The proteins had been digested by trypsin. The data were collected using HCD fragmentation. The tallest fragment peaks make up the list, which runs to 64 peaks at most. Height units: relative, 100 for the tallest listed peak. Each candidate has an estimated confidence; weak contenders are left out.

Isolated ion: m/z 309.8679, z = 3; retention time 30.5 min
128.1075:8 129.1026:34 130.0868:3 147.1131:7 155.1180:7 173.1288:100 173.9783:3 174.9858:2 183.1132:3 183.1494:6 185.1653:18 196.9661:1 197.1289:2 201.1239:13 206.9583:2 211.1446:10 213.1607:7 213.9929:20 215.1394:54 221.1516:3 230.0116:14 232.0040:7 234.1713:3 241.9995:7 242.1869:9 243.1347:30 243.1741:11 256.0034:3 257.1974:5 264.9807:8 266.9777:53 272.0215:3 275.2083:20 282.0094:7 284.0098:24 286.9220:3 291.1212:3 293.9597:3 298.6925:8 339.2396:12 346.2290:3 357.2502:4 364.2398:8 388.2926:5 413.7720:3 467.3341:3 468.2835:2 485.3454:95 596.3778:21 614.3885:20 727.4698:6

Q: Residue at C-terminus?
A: Residue: lysine (K).

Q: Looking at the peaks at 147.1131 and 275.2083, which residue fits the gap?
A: With a residue mass of 128.0950, lysine (K) matches the gap of 128.0952.

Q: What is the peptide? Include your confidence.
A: TVIEPLKK
Probability correct: 99%

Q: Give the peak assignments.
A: 129.10 -> y(1)-H2O+ | 130.09 -> y(1)-NH3+ | 147.11 -> y(1)+ | 173.13 -> a(2)+ | 183.11 -> b(2)-H2O+ | 183.15 -> internal-PL-CO | 185.17 -> internal-VI-CO | 201.12 -> b(2)+ | 211.14 -> internal-PL | 213.16 -> internal-VI | 215.14 -> internal-IE-CO | 242.19 -> internal-LK | 243.13 -> internal-IE | 243.17 -> y(4)++ | 257.20 -> y(2)-H2O+ | 275.21 -> y(2)+ | 298.69 -> y(5)-H2O++ | 339.24 -> internal-PLK | 364.24 -> y(6)++ | 388.29 -> y(3)+ | 413.77 -> y(7)++ | 467.33 -> y(4)-H2O+ | 468.28 -> internal-EPLK | 485.35 -> y(4)+ | 596.38 -> y(5)-H2O+ | 614.39 -> y(5)+ | 727.47 -> y(6)+

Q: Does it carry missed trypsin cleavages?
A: Number missed: 1, directly after K7.